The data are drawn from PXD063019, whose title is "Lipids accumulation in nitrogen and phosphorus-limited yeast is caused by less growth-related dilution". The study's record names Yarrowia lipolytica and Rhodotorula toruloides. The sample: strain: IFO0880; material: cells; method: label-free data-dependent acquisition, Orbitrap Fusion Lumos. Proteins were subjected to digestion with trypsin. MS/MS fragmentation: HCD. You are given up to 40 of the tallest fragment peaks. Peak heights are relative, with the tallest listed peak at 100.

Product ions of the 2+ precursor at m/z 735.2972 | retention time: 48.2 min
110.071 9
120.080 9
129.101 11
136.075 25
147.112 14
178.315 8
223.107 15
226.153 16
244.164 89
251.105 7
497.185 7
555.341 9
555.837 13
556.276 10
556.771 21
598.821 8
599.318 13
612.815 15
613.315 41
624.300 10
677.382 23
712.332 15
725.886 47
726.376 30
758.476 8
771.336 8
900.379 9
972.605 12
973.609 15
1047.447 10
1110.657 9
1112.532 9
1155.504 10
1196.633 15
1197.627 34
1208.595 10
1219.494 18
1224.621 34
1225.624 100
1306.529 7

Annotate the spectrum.
147.112	y1
624.300	y6
771.336	y7
900.379	y8
1047.447	y9
1219.494	y11
1306.529	y12
251.105	b2
129.101	y1-H2O
1155.504	y11-CH4SO
223.107	a2
120.080	F immonium
136.075	Y immonium

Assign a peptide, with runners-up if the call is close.
YSGDFEM(ox)GFDASK (99%)

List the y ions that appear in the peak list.
y1, y6, y7, y8, y9, y11 and y12.